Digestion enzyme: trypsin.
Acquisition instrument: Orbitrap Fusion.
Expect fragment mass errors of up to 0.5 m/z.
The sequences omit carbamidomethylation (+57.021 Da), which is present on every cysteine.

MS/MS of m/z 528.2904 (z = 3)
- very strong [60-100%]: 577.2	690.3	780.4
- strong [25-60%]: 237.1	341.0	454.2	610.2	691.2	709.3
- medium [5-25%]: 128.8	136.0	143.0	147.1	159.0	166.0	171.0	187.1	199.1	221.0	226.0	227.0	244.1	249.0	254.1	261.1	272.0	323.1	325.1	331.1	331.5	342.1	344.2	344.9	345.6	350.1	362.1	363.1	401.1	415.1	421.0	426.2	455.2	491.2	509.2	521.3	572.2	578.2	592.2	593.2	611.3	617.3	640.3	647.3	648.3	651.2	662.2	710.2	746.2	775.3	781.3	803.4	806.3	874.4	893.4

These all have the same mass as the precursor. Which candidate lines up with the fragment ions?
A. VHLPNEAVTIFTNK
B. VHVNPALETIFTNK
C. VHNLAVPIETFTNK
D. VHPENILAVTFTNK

D - VHPENILAVTFTNK. b and y ions with a match: 12 for A, 8 for B, 9 for C and 15 for D.

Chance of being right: 0.99
Explained peaks: 147.1 is y(1), 237.1 is b(2), 244.1 is y(2)-NH3, 261.1 is y(2), 344.2 is y(3)-H2O, 345.6 is b(6)^2+, 362.1 is y(3), 491.2 is y(4)-H2O, 509.2 is y(4), 577.2 is b(5), 578.2 is b(5) isotope, 593.2 is y(5)-NH3, 610.2 is y(5), 690.3 is b(6), 691.2 is b(6) isotope, 709.3 is y(6), 780.4 is y(7), 781.3 is y(7) isotope, 803.4 is b(7), 874.4 is b(8), 893.4 is y(8)